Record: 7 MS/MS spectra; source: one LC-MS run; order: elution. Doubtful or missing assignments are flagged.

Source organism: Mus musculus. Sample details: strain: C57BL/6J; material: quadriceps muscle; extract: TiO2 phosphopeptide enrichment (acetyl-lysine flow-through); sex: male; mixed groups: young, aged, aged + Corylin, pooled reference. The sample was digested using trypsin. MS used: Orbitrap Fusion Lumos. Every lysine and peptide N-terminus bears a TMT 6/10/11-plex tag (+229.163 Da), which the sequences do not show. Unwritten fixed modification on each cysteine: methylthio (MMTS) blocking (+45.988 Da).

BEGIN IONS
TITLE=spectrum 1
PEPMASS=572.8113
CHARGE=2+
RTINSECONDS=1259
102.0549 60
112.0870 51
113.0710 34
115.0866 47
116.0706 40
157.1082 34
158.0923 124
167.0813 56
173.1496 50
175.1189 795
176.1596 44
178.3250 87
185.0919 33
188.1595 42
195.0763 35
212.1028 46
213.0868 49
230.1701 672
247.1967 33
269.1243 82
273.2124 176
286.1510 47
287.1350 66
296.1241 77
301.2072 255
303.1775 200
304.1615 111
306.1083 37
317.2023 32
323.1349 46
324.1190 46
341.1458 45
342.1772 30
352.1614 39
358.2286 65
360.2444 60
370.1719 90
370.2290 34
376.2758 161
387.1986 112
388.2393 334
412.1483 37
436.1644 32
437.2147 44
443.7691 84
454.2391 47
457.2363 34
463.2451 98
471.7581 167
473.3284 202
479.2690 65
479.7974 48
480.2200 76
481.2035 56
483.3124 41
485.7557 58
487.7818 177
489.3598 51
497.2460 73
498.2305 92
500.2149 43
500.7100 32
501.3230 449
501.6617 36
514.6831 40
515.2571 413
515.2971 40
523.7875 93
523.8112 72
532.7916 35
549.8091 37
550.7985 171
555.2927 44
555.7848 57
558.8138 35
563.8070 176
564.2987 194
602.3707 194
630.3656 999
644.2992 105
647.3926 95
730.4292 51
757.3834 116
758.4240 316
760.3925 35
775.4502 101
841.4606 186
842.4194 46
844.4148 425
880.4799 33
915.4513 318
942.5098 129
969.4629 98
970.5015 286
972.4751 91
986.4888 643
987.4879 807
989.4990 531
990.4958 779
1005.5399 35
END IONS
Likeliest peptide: ASLEQT[Dehydrated]ER, probable
Formula: C45[13C]4H82N13[15N]O17
Backbone bonds with an ion: 7 of 7
Interpreted peaks:
102.0549,imm. E
112.0870,imm. R-NH3
157.1082,y1-H2O
158.0923,y1-NH3
175.1189,y1
185.0919,int. T[Dehydrated]E-CO
195.0763,int. T[Dehydrated]E-H2O
212.1028,int. QT[Dehydrated]
213.0868,int. T[Dehydrated]E
230.1701,cleaved tag
273.2124,a1
286.1510,y2-H2O
287.1350,y2-NH3
301.2072,b1
304.1615,y2
323.1349,int. EQT[Dehydrated]-H2O
341.1458,int. EQT[Dehydrated]
360.2444,a2
370.1719,y3-NH3
370.2290,b2-H2O
387.1986,y3
388.2393,b2
473.3284,a3
483.3124,b3-H2O
497.2460,y4-H2O
498.2305,y4-NH3
501.3230,b3
515.2571,y4
563.8070,p-H2O++
564.2987,p-NH3++
602.3707,a4
630.3656,b4
644.2992,y5
730.4292,a5
757.3834,y6
758.4240,b5
841.4606,b6
844.4148,y7
942.5098,a7
970.5015,b7

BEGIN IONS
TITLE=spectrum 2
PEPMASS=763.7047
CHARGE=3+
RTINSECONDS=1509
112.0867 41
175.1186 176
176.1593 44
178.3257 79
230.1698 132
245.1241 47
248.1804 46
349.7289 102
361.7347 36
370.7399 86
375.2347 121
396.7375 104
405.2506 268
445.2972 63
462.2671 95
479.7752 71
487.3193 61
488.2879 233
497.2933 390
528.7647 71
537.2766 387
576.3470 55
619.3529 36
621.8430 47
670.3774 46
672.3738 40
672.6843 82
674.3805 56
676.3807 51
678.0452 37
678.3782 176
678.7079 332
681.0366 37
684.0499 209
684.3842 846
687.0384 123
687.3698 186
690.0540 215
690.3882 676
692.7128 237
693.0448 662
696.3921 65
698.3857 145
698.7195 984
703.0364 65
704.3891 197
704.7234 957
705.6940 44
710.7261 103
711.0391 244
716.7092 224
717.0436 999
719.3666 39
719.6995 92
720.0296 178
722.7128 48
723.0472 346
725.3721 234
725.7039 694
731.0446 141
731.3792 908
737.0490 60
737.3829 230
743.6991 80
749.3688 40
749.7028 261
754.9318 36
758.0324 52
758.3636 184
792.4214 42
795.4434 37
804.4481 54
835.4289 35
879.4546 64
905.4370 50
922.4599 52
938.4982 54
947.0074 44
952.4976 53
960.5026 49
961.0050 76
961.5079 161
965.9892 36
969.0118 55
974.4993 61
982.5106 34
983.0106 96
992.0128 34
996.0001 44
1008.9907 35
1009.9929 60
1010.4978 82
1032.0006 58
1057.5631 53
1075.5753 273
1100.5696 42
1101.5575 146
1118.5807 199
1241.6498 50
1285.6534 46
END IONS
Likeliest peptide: TRPRS[Phospho]PS[Phospho]PVSSERSLSR selected as M+1, likely
Interpreted peaks:
112.0867,imm. R-NH3
175.1186,y1
230.1698,cleaved tag
245.1241,y2-NH3
361.7347,b4-H2O++
370.7399,b4++
375.2347,y3
405.2506,b5-H3PO4++
462.2671,y4
487.3193,b2
537.2766,b7-H3PO4++
1100.5696,y10-NH3

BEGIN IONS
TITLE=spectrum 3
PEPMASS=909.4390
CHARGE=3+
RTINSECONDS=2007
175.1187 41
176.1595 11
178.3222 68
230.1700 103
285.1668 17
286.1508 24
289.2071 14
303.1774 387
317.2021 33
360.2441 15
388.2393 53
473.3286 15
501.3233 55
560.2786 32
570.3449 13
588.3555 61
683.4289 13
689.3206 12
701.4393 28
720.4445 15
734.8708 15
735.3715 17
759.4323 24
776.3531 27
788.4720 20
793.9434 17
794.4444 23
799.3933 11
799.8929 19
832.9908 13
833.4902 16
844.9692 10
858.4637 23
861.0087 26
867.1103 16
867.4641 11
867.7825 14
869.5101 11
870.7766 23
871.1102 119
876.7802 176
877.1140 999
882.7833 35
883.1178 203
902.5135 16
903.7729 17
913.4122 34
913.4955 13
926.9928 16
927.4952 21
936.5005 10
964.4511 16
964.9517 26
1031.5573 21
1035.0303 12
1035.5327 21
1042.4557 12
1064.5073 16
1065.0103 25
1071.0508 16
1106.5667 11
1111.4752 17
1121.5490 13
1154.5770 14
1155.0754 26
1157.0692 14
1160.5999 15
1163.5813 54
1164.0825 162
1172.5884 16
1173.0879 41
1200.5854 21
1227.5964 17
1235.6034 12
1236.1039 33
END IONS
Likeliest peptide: SALSISGGEEKS[Phospho]EHSEAADQR, confident
Formula: C103[13C]8H183N30[15N]2O45P
Backbone bonds with an ion: 17 of 20
Interpreted peaks:
175.1187,y1
230.1700,cleaved tag
285.1668,y2-H2O
286.1508,y2-NH3
289.2071,a1
303.1774,y2
317.2021,b1
360.2441,a2
388.2393,b2
473.3286,a3
501.3233,b3
560.2786,y5
570.3449,b4-H2O
588.3555,b4
683.4289,b5-H2O
689.3206,y6
701.4393,b5
734.8708,y11-H3PO4++
735.3715,y11-H3PO4++ M+1
759.4323,b11++
776.3531,y7
788.4720,b6
793.9434,b12-H3PO4++
794.4444,b12-H3PO4++ M+1
799.3933,y12-H3PO4++
799.8929,y12-H3PO4++ M+1
858.4637,b13-H3PO4++
876.7802,p-H3PO4+++
902.5135,b8
913.4122,y8
926.9928,b14-H3PO4++
927.4952,b14-H3PO4++ M+1
964.4511,y16-H3PO4++
964.9517,y16-H3PO4++ M+1
1031.5573,b9
1035.0303,b16-H3PO4++
1035.5327,b16-H3PO4++ M+1
1042.4557,y9
1064.5073,y18-H3PO4++
1065.0103,y18-H3PO4++ M+1
1111.4752,y10-H3PO4
1160.5999,b10
1163.5813,b19-H3PO4++

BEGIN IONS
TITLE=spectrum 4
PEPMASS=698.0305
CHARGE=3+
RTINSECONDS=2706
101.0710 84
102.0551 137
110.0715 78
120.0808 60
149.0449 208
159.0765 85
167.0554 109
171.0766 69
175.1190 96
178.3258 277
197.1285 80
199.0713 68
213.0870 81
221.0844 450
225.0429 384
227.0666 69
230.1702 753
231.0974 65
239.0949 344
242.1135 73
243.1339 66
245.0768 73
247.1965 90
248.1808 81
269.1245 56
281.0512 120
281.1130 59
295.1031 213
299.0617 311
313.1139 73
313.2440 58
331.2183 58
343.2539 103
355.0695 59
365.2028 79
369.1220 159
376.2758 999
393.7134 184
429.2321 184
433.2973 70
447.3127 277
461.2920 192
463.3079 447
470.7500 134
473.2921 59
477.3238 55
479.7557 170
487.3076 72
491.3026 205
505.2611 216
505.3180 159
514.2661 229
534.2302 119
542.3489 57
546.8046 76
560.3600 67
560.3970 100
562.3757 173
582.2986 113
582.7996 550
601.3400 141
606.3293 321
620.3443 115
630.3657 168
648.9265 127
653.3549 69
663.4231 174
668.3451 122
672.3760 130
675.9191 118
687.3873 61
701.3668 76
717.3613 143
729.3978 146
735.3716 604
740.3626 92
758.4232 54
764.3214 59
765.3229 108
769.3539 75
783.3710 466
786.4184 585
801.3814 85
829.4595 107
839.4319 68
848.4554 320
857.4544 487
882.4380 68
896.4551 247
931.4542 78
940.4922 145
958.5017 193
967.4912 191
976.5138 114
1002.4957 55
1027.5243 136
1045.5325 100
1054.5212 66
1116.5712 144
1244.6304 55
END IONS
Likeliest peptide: LEEAGGATSAQVEM[Oxidation]N[Ammonia-loss]K, likely
Interpreted peaks:
101.0710,imm. Q
102.0551,imm. E
230.1702,cleaved tag
343.2539,b1
376.2758,y1
473.2921,y2
601.3400,b3
672.3760,b4
729.3978,b5
758.4232,a6
786.4184,b6
829.4595,a7
857.4544,b7
940.4922,b8-H2O
958.5017,b8
1027.5243,b9-H2O
1045.5325,b9
1116.5712,b10
1244.6304,b11

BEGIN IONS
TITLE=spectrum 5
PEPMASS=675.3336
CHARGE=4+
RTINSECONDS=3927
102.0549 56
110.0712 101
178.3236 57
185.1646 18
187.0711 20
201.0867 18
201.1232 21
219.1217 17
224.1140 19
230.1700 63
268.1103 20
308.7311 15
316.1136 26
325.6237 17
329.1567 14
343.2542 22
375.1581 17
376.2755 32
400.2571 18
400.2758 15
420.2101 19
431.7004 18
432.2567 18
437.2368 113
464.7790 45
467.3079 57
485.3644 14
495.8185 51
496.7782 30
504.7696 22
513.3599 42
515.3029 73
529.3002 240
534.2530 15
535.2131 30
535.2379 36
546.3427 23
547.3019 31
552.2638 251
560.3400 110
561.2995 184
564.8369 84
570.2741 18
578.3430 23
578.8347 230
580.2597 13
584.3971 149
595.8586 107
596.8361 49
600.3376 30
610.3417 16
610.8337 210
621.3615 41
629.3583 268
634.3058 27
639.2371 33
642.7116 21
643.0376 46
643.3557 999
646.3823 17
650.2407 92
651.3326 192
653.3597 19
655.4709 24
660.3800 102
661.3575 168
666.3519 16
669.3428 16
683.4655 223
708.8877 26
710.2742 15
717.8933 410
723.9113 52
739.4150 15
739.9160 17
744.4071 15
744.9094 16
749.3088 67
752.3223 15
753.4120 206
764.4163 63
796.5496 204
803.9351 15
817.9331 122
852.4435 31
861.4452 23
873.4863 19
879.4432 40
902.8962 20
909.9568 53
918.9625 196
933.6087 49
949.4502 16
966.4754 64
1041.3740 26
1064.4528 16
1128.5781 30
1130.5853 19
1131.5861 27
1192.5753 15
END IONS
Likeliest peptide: LGIAVIHGEAQDAES[Phospho]DLVDGRHS, probable
Formula: C108[13C]4H182N32[15N]O42P
Backbone bonds with an ion: 11 of 22
Interpreted peaks:
102.0549,imm. E
110.0712,imm. H
224.1140,y6+++
230.1700,cleaved tag
343.2542,b1
400.2758,b2
467.3079,b7++
485.3644,a3
495.8185,b8++
513.3599,b3
560.3400,b9++
584.3971,b4
595.8586,b10++
655.4709,a5
683.4655,b5
708.8877,b12-NH3++
744.4071,b13-NH3++
744.9094,b13-NH3++ M+1
796.5496,b6
902.8962,y17-H3PO4++
933.6087,b7
949.4502,b16-H2O++

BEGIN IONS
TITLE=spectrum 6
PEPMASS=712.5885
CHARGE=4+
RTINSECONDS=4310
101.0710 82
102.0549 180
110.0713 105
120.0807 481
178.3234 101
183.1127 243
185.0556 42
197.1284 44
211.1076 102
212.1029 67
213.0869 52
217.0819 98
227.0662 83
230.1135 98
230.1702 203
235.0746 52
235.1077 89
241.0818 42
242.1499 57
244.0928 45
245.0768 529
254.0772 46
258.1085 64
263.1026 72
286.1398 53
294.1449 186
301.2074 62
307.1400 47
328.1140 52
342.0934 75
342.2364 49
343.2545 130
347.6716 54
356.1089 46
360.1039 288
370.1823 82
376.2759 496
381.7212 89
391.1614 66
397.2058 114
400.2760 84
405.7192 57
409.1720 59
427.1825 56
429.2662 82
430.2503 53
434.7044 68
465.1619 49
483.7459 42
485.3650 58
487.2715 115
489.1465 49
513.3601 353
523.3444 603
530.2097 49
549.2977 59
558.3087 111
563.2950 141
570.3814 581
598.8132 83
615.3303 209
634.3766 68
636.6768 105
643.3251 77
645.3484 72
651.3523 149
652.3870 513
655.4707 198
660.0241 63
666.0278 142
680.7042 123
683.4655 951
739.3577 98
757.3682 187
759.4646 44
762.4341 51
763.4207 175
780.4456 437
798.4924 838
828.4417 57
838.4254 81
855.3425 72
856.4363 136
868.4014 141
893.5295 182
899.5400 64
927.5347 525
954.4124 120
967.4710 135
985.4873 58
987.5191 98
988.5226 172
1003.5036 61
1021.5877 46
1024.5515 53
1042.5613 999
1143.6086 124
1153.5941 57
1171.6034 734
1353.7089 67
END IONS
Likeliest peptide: AEGS[Phospho]SNVFSM[Oxidation]FDQTQIQEFK, likely; AEGSS[Phospho]NVFSM[Oxidation]FDQTQIQEFK, unlikely
Interpreted peaks for the first candidate:
101.0710,imm. Q
102.0549,imm. E
120.0807,imm. F
230.1702,cleaved tag
301.2074,b1
376.2759,y1
381.7212,y4-H2O++
391.1614,int. FDQ
430.2503,b2
487.2715,b3
523.3444,y2
634.3766,y3-H2O
643.3251,b5-H3PO4
652.3870,y3
757.3682,b6-H3PO4
762.4341,y4-H2O
763.4207,y4-NH3
780.4456,y4
855.3425,b6
856.4363,b7-H3PO4
893.5295,y5
954.4124,b7
1003.5036,b8-H3PO4
1021.5877,y6

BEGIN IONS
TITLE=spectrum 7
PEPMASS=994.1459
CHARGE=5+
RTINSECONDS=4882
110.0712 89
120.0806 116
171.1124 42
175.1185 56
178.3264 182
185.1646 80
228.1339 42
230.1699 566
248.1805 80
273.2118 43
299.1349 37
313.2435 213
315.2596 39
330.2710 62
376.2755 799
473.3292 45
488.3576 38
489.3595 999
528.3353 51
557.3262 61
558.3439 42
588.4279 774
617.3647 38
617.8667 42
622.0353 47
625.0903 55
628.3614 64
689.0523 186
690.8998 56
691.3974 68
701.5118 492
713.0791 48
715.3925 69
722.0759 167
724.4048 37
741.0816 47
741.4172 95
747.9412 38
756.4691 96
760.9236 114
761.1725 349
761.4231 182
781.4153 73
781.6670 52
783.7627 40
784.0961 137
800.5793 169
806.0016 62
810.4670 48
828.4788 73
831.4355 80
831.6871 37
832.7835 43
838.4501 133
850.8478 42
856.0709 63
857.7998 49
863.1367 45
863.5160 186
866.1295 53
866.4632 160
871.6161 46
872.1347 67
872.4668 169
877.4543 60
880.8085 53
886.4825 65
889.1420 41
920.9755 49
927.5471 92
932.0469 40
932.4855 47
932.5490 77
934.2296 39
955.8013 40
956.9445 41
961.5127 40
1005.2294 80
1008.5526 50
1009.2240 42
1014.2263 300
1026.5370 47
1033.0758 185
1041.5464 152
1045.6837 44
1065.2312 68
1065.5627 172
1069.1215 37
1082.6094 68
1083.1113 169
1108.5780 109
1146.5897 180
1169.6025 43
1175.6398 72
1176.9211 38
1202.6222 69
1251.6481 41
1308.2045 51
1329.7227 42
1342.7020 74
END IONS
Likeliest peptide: NNVASLVINKVDHSDVGEYTCKAENSVGAVASSAVLVIK selected as M+3, possible; NNVASLVINKVDHSDVGEYTCKAEN[Deamidated]SVGAVASSAVLVIK selected as M+2, possible
Interpreted peaks for the first candidate:
110.0712,imm. H
171.1124,int. VA
228.1339,int. IN
230.1699,cleaved tag
376.2755,y1
489.3595,y2
557.3262,b3
558.3439,int. KAE
588.4279,y3
628.3614,b4
689.0523,b15+++
701.5118,y4
715.3925,b5
722.0759,b16+++
741.0816,b17+++
741.4172,b17+++ M+1
756.4691,b10++
784.0961,b18+++
800.5793,y5
806.0016,b11++
810.4670,b6-H2O
828.4788,b6
838.4501,b19+++
863.5160,b12++
871.6161,y6
872.1347,b20+++
872.4668,b20+++ M+1
927.5471,b7
932.0469,b13++
932.5490,b13++ M+1
1033.0758,b15++
1045.6837,y8
1082.6094,b16++
1083.1113,b16++ M+1
1175.6398,b18++